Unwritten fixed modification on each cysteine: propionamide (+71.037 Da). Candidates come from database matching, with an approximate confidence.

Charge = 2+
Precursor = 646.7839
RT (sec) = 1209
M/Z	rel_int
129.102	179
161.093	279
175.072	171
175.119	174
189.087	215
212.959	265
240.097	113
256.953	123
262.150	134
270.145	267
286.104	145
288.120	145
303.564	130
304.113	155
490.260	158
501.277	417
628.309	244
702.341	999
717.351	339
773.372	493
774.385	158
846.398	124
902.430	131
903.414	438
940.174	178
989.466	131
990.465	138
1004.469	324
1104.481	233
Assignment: TSDSEAPDVESR
Confidence in the match: secure
Close rivals: none
Modified residues: none | Elemental formula: C50H81N15O25 | Calculated monoisotopic mass: 1291.5528 Da | Precursor error: +0.3 ppm | Bonds covered: 8 of 11 | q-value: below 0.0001 | Order taken from the database: T1-S2, P7-D8, V9-E10
Fragment annotation:
| m/z | ion |
|---|---|
| 161.093 | a2 |
| 175.119 | y1 |
| 189.087 | b2 |
| 262.150 | y2 |
| 286.104 | b3-H2O |
| 288.120 | internal-SEA |
| 304.113 | b3 |
| 490.260 | y4 |
| 702.341 | y6 |
| 773.372 | y7 |
| 902.430 | y8 |
| 1104.481 | y10 |

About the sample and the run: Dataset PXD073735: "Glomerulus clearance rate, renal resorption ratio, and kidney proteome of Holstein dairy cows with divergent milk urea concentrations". In terms of species, the sample is from Bos taurus. Conditions of this sample: strain: German Holstein; material: kidney cortex and medulla; medium: total mixed ration, 15% crude protein. Proteins were subjected to digestion with trypsin. The mass spectrometer used for acquisition was Q Exactive HF.